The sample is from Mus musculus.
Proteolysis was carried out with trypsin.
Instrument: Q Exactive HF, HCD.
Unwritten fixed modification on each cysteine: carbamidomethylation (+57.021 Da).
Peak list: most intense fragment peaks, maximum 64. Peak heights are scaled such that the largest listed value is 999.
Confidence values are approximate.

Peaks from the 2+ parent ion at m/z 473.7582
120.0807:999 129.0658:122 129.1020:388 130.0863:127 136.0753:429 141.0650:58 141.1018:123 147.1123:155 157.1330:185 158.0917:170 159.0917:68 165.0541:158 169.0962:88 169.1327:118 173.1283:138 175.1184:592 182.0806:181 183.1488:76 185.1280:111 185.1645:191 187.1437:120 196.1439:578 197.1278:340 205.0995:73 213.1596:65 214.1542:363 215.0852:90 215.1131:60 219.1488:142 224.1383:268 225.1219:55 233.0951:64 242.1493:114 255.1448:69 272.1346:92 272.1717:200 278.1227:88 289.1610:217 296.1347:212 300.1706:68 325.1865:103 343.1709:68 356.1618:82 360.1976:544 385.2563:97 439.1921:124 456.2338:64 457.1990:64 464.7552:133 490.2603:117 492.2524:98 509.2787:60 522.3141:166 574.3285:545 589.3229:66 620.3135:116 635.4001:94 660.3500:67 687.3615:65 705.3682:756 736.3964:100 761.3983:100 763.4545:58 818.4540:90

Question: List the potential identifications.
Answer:
  QLMTLAGGR (0.99)

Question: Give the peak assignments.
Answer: 175.1184 is y(1) +R, 289.1610 is y(3) +GG, 360.1976 is y(4) +A, 574.3285 is y(6) +TL, 705.3682 is y(7) +M, 818.4540 is y(8) +L, 242.1493 is b(2) +QL, 158.0917 is y(1)-NH3, 215.1131 is y(2)-NH3, 272.1346 is y(3)-NH3, 343.1709 is y(4)-NH3, 687.3615 is y(7)-H2O, 224.1383 is b(2)-H2O, 225.1219 is b(2)-NH3, 356.1618 is b(3)-NH3, 214.1542 is a(2), 464.7552 is p-H2O^2+

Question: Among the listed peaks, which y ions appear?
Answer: y1, y3, y4, y6, y7 and y8.